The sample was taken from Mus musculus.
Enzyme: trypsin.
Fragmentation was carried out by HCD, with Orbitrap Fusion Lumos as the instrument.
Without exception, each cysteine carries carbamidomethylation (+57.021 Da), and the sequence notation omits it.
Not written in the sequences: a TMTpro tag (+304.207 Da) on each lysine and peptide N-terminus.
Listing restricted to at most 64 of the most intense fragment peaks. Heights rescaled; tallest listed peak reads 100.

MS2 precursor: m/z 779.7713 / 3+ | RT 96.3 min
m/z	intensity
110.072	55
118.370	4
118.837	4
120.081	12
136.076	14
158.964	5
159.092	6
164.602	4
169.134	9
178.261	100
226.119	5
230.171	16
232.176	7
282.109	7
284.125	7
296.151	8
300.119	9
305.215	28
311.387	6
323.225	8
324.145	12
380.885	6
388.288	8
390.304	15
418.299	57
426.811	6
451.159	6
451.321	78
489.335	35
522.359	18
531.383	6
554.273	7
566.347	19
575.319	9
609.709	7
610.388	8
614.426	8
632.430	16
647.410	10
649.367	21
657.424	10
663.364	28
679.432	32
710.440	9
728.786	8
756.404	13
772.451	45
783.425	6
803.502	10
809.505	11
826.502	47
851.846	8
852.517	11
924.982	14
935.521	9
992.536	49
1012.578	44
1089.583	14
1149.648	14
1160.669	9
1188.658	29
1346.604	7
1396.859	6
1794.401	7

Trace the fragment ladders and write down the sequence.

The precursor has m/z 779.7713 and charge 3+, which gives a neutral mass of 2336.292 Da.

y ions, from the C-terminus, starting at water plus a proton (19.018):
y1 451.321: +432.303 = K(+304.21)
y2 566.347: +115.026 = D
y3 679.432: +113.085 = L/I
y4 826.502: +147.070 = F
y5 1012.578: +186.076 = W
y6 1149.648: +137.070 = H
The gap from the last y ion to the whole peptide (MH+) is 1187.65, which corresponds to residues left unassigned

With a proton (1.007) as the starting point, the b ladder from the N-terminus reads:
b1 418.299: +417.292 = L/I with the terminal +304.21
b2 489.335: +71.036 = A
b4 657.424: +168.089 = possibly A + P (order not shown)
b5 772.451: +115.027 = D
b6 935.521: +163.070 = Y
b7 992.536: +57.015 = G
b8 1089.583: +97.047 = P
b9 1188.658: +99.075 = V

Together the steps give LA{168.089}DYGPVHWFLDK, with each open stretch written as its mass. Read L as L or I.

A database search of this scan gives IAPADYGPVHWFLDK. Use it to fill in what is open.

PA accounts for the 168.089 gap (calc. 168.090).
Total: 2336.281 Da calculated, 2336.292 Da from the precursor.

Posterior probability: 99%
Identified fragments:
y1 +K	451.321
y2 +D	566.347
y3 +L	679.432
y4 +F	826.502
y5 +W	1012.578
y6 +H	1149.648
y6(2+)	575.319
y10(2+)	783.425
y13(2+) +PAD	924.982
b1 +I	418.299
b2 +A	489.335
b4 +PA	657.424
b5 +D	772.451
b6 +Y	935.521
b7 +G	992.536
b8 +P	1089.583
b9 +V	1188.658
b10(2+) +H	663.364
b11(2+) +W	756.404
a1	390.304
a9	1160.669
int(PAD)	284.125
int(HW-CO)	296.151
int(HW)	324.145
imm(H)	110.072
imm(F)	120.081
imm(Y)	136.076
imm(W)	159.092
tag ion	305.215